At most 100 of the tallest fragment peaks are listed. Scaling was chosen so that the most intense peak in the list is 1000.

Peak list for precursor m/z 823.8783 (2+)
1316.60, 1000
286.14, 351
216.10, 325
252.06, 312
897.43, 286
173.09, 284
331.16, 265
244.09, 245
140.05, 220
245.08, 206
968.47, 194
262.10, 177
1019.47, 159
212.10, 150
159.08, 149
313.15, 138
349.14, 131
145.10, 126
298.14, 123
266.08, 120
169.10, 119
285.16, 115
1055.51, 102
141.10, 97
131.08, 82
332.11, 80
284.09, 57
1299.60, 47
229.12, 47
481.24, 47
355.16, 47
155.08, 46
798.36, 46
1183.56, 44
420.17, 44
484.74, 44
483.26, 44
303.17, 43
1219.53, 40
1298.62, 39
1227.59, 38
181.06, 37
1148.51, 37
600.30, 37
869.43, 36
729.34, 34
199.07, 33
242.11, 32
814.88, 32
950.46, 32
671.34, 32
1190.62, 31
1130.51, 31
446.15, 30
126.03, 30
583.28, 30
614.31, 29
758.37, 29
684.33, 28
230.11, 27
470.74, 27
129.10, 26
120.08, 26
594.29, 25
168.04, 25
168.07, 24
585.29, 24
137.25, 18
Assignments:
262.10,y(2) +QD
349.14,y(3) +S
420.17,y(4) +A
1019.47,y(10)
1148.51,y(11) +E
1219.53,y(12) +A
1316.60,y(13) +P
173.09,b(2) +AT
230.11,b(3) +G
331.16,b(4) +T
1227.59,b(13)
1298.62,b(14) +A
244.09,y(2)-18
245.08,y(2)-17
332.11,y(3)-17
155.08,b(2)-18
212.10,b(3)-18
313.15,b(4)-18
481.24,b(6)-18
684.33,b(15)-18^2
145.10,a(2)
303.17,a(4)
814.88,precursor-18^2
131.08,internal TG-28
141.10,internal PA-28
159.08,internal TG
169.10,internal PA
216.10,internal SQ
229.12,internal EV
286.14,internal GEV
298.14,internal PAE
355.16,internal PAEG
483.26,internal PAEGK
Call: ATGTPAEGKEGEVASQD (prob. 99%)
Mods: none; Molecular formula: C66H107N19O30; Calculated monoisotopic mass: 1645.7431 Da; Mass error: -0.7 ppm; Protein's organism: Nematostella vectensis; Measured neutral mass: 1645.742 Da

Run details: Sample species: Nematostella vectensis. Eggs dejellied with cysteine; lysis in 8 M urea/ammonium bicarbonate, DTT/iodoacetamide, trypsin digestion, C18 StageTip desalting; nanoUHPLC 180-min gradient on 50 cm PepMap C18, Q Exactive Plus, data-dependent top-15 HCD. Proteins were digested with trypsin. Note that fragments of known charge are reported as if singly charged.